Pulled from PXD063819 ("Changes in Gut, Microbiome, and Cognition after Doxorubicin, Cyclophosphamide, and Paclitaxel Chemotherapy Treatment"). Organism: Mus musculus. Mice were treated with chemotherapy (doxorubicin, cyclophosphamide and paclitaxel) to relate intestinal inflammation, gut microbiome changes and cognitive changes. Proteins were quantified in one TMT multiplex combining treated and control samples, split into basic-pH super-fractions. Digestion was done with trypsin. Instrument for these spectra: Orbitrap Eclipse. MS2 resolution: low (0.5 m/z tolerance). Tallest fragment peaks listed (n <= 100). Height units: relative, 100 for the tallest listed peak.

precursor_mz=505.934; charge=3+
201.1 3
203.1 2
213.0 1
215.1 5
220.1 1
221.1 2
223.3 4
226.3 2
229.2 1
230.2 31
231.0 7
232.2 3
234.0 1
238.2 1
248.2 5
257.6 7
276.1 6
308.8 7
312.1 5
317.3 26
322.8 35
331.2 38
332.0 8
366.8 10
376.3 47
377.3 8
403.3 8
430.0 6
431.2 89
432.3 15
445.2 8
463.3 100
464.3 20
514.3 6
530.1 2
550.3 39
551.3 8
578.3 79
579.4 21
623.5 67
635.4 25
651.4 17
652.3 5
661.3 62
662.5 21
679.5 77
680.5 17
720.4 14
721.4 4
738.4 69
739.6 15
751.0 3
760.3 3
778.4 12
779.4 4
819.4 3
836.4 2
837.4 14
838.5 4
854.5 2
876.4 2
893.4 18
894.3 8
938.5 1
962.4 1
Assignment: [TMT6plex]-SNFTVDC[Carbamidomethyl]SK[TMT6plex]
Confidence in the match: 0.80
Alternative assignments: [TMT6plex]-NSFTVDC[Carbamidomethyl]SK[TMT6plex] 0.10
Neutral mass: 1514.780 Da
Peak assignments (best match): 312.1 y3^2+ | 317.3 b1 | 331.2 b4-H2O^2+ | 376.3 y1 | 377.3 y1 isotope | 403.3 a2 | 431.2 b2 | 432.3 b2 isotope | 445.2 y2-H2O | 463.3 y2 | 464.3 y2 isotope | 550.3 a3 | 578.3 b3 | 579.4 b3 isotope | 661.3 b4-H2O | 662.5 b4-H2O isotope | 679.5 b4 | 680.5 b4 isotope | 720.4 y4-H2O | 738.4 y4 | 778.4 b5 | 779.4 b5 isotope | 837.4 y5 | 838.5 y5 isotope | 893.4 b6 | 894.3 b6 isotope | 938.5 y6